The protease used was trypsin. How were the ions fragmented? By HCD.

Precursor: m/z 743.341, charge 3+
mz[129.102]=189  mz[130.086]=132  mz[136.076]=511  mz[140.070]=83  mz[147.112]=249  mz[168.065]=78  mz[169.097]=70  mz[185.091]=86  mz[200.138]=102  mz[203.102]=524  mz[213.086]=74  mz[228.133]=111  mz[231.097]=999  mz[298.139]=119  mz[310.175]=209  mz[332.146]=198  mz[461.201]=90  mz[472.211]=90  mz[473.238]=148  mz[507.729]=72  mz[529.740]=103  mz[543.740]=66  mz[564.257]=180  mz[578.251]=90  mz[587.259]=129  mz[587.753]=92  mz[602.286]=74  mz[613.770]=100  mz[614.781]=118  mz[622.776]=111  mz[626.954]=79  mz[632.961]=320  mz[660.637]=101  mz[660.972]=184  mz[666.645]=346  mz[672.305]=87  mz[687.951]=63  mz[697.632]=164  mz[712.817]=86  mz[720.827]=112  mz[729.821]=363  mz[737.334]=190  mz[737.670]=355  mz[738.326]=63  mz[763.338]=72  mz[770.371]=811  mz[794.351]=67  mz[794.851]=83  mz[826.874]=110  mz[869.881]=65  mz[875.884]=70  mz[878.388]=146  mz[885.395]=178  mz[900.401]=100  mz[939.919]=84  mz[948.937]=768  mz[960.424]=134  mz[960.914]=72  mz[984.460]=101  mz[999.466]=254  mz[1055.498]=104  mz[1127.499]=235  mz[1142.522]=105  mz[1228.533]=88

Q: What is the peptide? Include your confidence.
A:
  TETPFGRC[Carbamidomethyl]HSAVDPAEYYK	99%

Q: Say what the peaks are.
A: b2 231.097, y6 770.371, y16^2+ 948.937, a2 203.102, immonium Y 136.076, b13^2+ 729.821, prec-NH3^3+ 737.670, y17^3+ 666.645, y16^3+ 632.961, y17^2+ 999.466, y1 147.112, y2 310.175, b3 332.146, prec-H2O^3+ 737.334, y1-H2O 129.102, y7 885.395, y3 473.238, b16^2+ 878.388, y1-NH3 130.086, b10^2+ 587.259, int(PAE) 298.139, b13-H2O^2+ 720.827, b11^2+ 622.776, y14^2+ 826.874, y10 1142.522, y9 1055.498, y8 984.460, y15^2+ 900.401, b11-H2O^2+ 613.770, b10-H2O^2+ 578.251, int(PAEY) 461.201, b12^2+ 672.305, y16-H2O^2+ 939.919, b2-H2O 213.086, y4 602.286, int(PA) 169.097, b9^2+ 543.740, b16-NH3^2+ 869.881